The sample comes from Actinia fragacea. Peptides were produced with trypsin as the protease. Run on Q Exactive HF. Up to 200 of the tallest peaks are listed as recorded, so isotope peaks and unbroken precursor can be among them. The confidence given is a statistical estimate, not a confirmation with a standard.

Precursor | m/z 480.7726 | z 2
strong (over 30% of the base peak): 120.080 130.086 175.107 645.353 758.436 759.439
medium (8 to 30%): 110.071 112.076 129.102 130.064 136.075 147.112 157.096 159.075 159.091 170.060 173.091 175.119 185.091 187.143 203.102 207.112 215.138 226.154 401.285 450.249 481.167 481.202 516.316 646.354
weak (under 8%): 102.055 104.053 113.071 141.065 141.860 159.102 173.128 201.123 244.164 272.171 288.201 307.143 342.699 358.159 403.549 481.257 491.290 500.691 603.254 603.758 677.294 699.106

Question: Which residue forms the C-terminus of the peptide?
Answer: R (arginine).

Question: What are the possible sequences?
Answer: {"TTLEDLLR": 0.99}

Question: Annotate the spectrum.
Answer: 175.12 [y1], 288.20 [y2], 401.29 [y3], 516.32 [y4], 645.35 [y5], 758.44 [y6], 203.10 [b2], 185.09 [b2-18], 175.11 [a2], 187.14 [internal TL-28], 215.14 [internal TL], 358.16 [internal LED], 102.06 [immonium E], 646.35 [y5 13C], 759.44 [y6 13C]

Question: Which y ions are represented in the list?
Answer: y1, y2, y3, y4, y5 and y6.